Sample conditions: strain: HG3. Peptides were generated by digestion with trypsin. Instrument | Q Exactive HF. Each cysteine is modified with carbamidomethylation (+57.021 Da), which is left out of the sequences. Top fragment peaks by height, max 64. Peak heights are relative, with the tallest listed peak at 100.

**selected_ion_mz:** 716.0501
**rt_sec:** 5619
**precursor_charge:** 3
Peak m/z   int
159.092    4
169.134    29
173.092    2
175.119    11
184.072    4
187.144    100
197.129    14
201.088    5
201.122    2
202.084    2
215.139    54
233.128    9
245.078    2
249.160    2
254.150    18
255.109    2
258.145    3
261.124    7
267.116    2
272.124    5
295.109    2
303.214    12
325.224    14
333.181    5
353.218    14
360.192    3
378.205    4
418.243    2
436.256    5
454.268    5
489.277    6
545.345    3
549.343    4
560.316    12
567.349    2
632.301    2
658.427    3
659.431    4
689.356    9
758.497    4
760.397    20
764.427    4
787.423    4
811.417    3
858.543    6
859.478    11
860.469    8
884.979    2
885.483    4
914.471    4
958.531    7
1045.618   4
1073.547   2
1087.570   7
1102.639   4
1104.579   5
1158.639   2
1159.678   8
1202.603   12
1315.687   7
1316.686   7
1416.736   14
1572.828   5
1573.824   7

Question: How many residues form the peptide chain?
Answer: Residues: 20.

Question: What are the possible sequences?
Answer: TLYPVGVTIDEVVAEAADRK
Reliability: almost certain

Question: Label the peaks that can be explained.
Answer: 173.092 internal-AE-CO; 187.144 a2; 197.129 b2-H2O; 201.088 internal-AE; 201.122 internal-VT; 215.139 b2; 233.128 internal-YP-CO; 245.078 internal-DE; 254.150 internal-PVG; 258.145 internal-GVT; 261.124 internal-YP; 272.124 internal-AEA; 303.214 y2; 353.218 internal-PVGV; 360.192 b3-H2O; 378.205 b3; 418.243 y3; 454.268 internal-PVGVT; 489.277 y4; 560.316 y5; 567.349 internal-PVGVTI; 689.356 y6; 760.397 y7; 884.979 y17^2; 958.531 y9; 1087.570 y10; 1202.603 y11; 1315.687 y12; 1316.686 y12+i; 1416.736 y13; 1572.828 y15; 1573.824 y15+i

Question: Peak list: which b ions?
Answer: b2 and b3.

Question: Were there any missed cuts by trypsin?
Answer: Uncut after R19; total 1.

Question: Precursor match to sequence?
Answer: With a calculated m/z of 716.0512, the error comes to -1.5 ppm.